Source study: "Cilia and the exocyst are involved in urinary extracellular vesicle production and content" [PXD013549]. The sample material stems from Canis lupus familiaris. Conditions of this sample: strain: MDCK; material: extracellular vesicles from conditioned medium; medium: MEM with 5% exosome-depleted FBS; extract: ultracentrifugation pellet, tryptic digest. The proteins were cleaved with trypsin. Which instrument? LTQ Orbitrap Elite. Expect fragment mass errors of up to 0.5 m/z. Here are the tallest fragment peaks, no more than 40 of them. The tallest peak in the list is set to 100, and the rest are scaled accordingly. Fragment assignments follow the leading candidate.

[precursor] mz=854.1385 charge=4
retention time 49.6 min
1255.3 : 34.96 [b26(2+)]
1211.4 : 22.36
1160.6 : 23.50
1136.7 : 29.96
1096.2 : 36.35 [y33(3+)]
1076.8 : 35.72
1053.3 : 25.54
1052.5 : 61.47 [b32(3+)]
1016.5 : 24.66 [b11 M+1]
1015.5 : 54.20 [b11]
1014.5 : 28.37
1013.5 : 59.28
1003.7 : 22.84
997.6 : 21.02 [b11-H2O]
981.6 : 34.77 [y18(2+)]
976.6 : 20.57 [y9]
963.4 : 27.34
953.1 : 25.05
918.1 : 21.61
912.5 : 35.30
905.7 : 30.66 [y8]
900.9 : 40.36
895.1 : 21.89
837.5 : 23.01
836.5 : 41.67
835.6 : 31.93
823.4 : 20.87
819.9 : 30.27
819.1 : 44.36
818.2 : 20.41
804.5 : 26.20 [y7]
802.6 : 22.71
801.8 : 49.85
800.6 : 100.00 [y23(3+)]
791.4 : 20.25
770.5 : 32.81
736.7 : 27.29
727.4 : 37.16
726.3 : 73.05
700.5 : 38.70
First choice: KDEGEGVGGADGAGDHQEPSQETGEATAKESELK (confidence 90%)
Formula: C137H217N41O61 | Bonds covered: 7 of 33 | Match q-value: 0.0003 | Observed mass: 3412.525 Da